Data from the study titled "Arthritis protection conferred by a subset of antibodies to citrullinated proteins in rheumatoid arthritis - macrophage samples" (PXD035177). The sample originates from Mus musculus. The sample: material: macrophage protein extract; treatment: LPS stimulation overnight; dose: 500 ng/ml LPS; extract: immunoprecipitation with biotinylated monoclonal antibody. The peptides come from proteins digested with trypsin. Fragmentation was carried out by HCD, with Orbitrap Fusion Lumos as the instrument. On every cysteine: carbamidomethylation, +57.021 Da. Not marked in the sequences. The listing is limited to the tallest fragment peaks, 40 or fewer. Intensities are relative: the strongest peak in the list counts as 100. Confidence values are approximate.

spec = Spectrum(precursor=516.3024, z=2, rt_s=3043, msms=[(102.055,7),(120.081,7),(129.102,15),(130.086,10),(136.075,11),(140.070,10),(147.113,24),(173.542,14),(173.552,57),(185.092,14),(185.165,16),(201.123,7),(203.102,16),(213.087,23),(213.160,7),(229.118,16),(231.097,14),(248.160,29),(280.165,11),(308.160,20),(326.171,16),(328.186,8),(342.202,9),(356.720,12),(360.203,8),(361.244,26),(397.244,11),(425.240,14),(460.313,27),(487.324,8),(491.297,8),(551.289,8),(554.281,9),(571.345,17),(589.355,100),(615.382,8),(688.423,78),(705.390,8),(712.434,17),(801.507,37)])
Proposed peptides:
#1 ETLVEVLTK (almost certain, 99%)
Chemical formula: C46H82N10O16
Precursor mass error: -0.8 ppm
Matched intensity: 69%
Backbone bonds with an ion: 7 of 8
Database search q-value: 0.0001
Source protein: Unconventional myosin-IXb (Myo9b, Q9QY06)
Taxon: Mus musculus
Neutral mass: 1030.590 Da
Annotation: y1 at 147.113 | y2 at 248.160 | y3 at 361.244 | y4 at 460.313 | y5 at 589.355 | y6 at 688.423 | y7 at 801.507 | b2 at 231.097 | y1-H2O at 129.102 | y1-NH3 at 130.086 | y5-H2O at 571.345 | b2-H2O at 213.087 | b3-H2O at 326.171 | b4-H2O at 425.240 | b5-H2O at 554.281 | a1 at 102.055 | a2 at 203.102 | internal LV-CO at 185.165 | internal VE-CO at 201.123 | internal LV at 213.160 | internal VE at 229.118 | internal VEV at 328.186 | internal LVE at 342.202